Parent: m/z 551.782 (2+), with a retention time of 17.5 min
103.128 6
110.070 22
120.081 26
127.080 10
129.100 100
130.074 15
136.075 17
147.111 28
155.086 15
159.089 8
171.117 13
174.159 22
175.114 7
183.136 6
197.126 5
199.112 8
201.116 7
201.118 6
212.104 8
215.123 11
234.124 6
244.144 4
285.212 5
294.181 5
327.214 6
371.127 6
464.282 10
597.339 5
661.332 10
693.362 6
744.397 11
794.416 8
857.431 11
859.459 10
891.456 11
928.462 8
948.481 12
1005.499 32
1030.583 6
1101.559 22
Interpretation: PGGPTNDFGIK
Match probability: 99%
Calculated monoisotopic mass: 1101.5455 Da; Share of listed intensity explained: 26%; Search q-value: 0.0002; Observed mass: 1101.549 Da; Termini: one end was not made by the enzyme
Peaks accounted for: imm F (120.081), y(1)+ (147.111), b(3)+ (212.104), y(4)+ (464.282), y(6)+ (693.362), y(7)+ (794.416), y(8)+ (891.456), y(9)+ (948.481), y(10)+ (1005.499)

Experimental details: The proteins underwent trypsin digestion.